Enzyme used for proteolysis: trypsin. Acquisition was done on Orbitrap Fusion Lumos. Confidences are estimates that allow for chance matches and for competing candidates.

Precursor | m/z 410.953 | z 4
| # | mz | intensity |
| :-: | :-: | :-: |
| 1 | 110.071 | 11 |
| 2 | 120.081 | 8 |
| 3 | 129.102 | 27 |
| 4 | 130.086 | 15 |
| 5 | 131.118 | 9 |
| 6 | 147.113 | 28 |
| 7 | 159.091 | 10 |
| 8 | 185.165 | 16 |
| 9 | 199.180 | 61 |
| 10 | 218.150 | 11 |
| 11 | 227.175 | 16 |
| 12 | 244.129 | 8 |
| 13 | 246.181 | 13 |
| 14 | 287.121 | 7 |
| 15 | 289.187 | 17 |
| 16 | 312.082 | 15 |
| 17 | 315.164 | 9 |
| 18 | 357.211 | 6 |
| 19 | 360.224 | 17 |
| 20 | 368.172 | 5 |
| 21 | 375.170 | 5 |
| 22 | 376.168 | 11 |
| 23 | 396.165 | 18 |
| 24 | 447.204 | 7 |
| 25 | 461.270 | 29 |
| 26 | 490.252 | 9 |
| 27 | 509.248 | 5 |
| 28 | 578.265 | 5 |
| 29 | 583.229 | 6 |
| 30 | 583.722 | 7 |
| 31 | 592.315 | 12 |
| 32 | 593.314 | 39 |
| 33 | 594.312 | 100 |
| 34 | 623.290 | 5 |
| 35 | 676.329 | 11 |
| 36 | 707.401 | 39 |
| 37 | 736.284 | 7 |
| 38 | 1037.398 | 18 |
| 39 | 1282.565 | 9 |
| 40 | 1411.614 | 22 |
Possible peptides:
  VLQEDKDHWDEVK, very likely
PTMs: none
Chemical formula: C72H109N19O25
Cleavages seen: 4 of 12
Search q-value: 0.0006
Ions assigned: 147.113 = y1, 129.102 = y1-H2O, 1411.614 = y11-NH3, 185.165 = a2, 130.086 = y1-NH3, 246.181 = y2, 110.071 = imm. H, 676.329 = y5, 159.091 = imm. W, 490.252 = y4, 1282.565 = y10-H2O, 357.211 = y3-H2O